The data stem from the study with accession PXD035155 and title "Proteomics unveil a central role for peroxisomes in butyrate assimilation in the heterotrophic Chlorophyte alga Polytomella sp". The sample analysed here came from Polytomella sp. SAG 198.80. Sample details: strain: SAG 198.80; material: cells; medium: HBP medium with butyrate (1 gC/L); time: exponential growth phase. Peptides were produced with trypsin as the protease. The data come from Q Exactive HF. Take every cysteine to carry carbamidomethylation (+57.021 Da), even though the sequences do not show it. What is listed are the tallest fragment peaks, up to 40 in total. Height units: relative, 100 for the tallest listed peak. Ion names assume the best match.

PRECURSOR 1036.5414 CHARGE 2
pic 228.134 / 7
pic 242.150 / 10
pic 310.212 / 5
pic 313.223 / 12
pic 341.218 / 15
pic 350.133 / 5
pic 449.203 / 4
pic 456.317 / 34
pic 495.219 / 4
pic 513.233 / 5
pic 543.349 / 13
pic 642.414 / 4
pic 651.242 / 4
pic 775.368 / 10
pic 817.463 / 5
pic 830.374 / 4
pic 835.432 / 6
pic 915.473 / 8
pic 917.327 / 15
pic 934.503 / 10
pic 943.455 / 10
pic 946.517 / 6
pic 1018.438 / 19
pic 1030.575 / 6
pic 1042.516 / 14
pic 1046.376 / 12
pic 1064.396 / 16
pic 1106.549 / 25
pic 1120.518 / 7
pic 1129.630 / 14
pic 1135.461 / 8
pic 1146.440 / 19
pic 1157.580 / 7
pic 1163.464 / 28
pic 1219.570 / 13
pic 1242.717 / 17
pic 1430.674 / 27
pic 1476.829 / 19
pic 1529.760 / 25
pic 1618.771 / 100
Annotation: internal GAV (228.13) | b3 (242.15) | internal VLP (310.21) | a4 (313.22) | b4 (341.22) | y4 (456.32) | internal PDNSV (513.23) | y8 (946.52) | y9 (1106.55) | y14 (1618.77)
Leading candidate: IGAVLPDNSVCEDFVPVIK
Confidence: probable
Competing matches: none
Formula: C93H150N22O29S
Mass error: +1.1 ppm
Matched intensity: 38%
Backbone bonds with an ion: 6 of 18
Neutral mass: 2071.068 Da
Order not fixed by the main ion series: I1-A3, P6-V10, E12-V15, P16-K19